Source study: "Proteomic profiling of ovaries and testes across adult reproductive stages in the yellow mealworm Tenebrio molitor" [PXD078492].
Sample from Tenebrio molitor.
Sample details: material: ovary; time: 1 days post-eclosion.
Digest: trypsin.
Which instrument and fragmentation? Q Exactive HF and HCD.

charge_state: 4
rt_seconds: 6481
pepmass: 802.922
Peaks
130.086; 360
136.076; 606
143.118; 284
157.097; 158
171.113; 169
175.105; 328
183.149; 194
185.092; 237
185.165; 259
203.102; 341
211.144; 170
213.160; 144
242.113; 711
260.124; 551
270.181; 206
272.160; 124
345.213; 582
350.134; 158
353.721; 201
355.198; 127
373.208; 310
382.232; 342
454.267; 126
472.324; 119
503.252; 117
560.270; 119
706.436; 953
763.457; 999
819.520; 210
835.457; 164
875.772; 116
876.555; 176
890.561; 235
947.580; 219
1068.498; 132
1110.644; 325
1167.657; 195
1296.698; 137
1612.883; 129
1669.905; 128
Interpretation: TTGIVLDSGDGVSHTVPIYEGYALPH[+57.0215]AILR
Reliability: 0.25
Alternative assignments: TTGIVLDSGDGVSHTVPIYE[+57.0215]GYALPHAILR (0.05)
Positional isomers that this scan does not fully resolve.
Measured neutral mass: 3207.659 Da
Matched peaks, taking the likeliest candidate: Y immonium = 136.076, int GI-CO = 143.118, int GV = 157.097, int GI = 171.113, a2 = 175.105, int PI-CO = 183.149, b2-H2O = 185.092, int IV-CO = 185.165, b2 = 203.102, int PI = 211.144, int IV = 213.160, b3-H2O = 242.113, b3 = 260.124, int GIV = 270.181, int TGI = 272.160, a4 = 345.213, int YEG = 350.134, b4-H2O = 355.198, b4 = 373.208, y6(2+) = 382.232, b5-H2O = 454.267, y4 = 472.324, int PIYE = 503.252, int PIYEG = 560.270, y6 = 763.457, y14(2+) = 835.457, y8 = 947.580, y9 = 1110.644, y10 = 1167.657, y11 = 1296.698, y14 = 1669.905